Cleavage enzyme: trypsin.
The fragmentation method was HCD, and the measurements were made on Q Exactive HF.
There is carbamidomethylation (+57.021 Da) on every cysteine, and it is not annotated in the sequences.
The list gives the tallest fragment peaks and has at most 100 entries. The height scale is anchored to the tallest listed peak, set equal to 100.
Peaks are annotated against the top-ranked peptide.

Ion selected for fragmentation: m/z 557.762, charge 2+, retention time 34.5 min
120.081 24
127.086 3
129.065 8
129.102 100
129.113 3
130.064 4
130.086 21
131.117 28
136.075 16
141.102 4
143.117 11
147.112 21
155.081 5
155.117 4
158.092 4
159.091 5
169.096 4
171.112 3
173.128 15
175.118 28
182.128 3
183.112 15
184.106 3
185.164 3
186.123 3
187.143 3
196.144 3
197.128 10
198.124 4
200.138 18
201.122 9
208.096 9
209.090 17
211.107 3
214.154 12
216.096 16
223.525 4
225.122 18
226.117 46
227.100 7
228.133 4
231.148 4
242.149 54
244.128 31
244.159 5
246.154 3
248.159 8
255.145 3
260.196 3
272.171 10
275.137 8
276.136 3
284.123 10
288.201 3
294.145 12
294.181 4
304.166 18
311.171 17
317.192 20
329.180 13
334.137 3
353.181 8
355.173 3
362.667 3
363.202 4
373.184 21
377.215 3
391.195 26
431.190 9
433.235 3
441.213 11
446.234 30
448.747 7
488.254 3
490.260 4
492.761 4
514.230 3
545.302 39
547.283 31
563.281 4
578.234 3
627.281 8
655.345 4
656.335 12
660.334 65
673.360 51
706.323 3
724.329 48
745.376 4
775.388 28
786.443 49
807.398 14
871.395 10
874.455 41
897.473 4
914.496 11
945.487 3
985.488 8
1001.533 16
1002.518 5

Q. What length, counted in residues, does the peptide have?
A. It contains 9 residues.

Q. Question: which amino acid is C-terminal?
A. Lysine, i.e. K.

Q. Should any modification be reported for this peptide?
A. Yes. Modification(s): oxidation on M8.

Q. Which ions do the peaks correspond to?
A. 120.081 (immonium F); 129.102 (y1-H2O); 130.086 (y1-NH3); 147.112 (y1); 226.117 (b2-H2O); 227.100 (b2-NH3); 244.128 (b2); 276.136 (y2-H2O); 284.123 (internal PGE); 294.145 (y2); 334.137 (internal GEF); 362.667 (y6(2+)); 363.202 (a3); 373.184 (b3-H2O); 377.215 (y3-CH4SO); 391.195 (b3); 431.190 (internal FPGE); 441.213 (y3); 488.254 (b4); 563.281 (y5-CH4SO); 627.281 (y5); 660.334 (y6-CH4SO); 706.323 (y6-H2O); 724.329 (y6); 807.398 (y7-CH4SO); 871.395 (y7)

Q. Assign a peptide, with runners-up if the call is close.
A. DKFPGEFM(ox)K [firm, 99%]
Likely also present: LSQLQVEAAR [z=2] - 175.118 (y1); 201.122 (b2); 246.154 (y2); 317.192 (y3); 329.180 (b3); 446.234 (y4); 545.302 (y5); 673.360 (y6); 786.443 (y7); 914.496 (y8); 1001.533 (y9)